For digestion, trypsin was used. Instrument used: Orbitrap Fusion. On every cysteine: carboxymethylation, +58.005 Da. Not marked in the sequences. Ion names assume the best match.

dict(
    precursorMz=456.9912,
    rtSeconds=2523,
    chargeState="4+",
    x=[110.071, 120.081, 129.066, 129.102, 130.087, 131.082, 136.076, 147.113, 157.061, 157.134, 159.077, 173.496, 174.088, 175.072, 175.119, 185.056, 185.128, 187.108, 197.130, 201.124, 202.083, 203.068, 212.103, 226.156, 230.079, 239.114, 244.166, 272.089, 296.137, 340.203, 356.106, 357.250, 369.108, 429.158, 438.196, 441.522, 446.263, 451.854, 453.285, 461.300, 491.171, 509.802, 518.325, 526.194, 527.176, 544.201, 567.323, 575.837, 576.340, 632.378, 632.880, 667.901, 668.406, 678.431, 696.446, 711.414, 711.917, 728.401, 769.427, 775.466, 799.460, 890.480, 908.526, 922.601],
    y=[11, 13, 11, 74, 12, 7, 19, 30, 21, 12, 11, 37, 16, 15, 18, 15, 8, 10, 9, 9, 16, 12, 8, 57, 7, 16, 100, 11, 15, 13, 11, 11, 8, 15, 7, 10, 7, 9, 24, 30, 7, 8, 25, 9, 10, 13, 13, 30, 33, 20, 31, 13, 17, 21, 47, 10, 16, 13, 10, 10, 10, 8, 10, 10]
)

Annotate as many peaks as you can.
147.113	y1+ +K
244.166	y2+ +P
357.250	y3+ +L
696.446	y6+ +PNK
461.300	y8++ +PK
518.325	y9++ +N
575.837	y10++ +D
632.378	y11++ +I
667.901	y12++ +A
711.414	y13++ +S
202.083	b2+ +NS
491.171	b5+ +SDS
129.102	y1-H2O+
130.087	y1-NH3+
226.156	y2-H2O+
509.802	y9-NH3++
567.323	y10-NH3++
185.056	b2-NH3+
272.089	b3-NH3+
544.201	b6-H2O+
174.088	a2+
340.203	internal NPK
453.285	internal PNKL
678.431	internal PKPNKL
576.340	y10++ isotope
668.406	y12++ isotope
711.917	y13++ isotope

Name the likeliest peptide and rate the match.
#1 NSSDSAIDNPKPNKLPK	99%